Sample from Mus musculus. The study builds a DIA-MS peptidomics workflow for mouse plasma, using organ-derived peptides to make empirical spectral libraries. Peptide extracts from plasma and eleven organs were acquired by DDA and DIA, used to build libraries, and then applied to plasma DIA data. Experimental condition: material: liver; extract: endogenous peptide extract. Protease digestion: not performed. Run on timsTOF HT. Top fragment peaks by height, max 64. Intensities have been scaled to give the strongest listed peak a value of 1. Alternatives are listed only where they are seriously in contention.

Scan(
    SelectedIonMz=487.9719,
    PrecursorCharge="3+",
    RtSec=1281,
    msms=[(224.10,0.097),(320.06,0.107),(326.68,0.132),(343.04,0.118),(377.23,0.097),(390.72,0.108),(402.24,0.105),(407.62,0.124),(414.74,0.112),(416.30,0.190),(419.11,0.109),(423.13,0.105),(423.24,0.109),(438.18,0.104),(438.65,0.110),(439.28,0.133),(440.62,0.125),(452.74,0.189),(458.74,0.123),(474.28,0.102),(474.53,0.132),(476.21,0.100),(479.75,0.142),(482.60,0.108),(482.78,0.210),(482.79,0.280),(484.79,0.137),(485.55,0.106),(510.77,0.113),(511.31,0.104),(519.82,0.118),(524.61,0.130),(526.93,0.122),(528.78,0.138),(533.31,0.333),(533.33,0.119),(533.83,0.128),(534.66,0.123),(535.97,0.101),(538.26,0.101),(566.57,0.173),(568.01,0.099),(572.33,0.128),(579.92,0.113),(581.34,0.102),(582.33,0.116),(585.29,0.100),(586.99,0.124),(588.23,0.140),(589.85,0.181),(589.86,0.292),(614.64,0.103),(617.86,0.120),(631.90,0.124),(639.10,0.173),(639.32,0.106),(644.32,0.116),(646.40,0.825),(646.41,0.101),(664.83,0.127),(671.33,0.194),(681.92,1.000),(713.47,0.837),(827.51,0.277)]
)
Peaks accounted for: {"414.74": "b8-H2O^2+", "416.30": "y3", "474.28": "y8-NH3^2+", "482.79": "y8^2+", "533.31": "y9^2+", "581.34": "y10-NH3^2+", "589.86": "y10^2+", "646.40": "y11^2+", "681.92": "y12^2+", "713.47": "y6", "827.51": "y7"}
Ranking:
- VALLTHNPSLLRK 99%
Elemental formula: C66H116N20O17 | Calculated monoisotopic mass: 1460.8827 Da | Mass error: +7.6 ppm | Matched intensity: 40% | Backbone bonds with an ion: 8 of 12 | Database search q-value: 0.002 | Taxon: Mus musculus | Observed mass: 1460.894 Da | Stretches of unproven order: P8-L10, L11-K13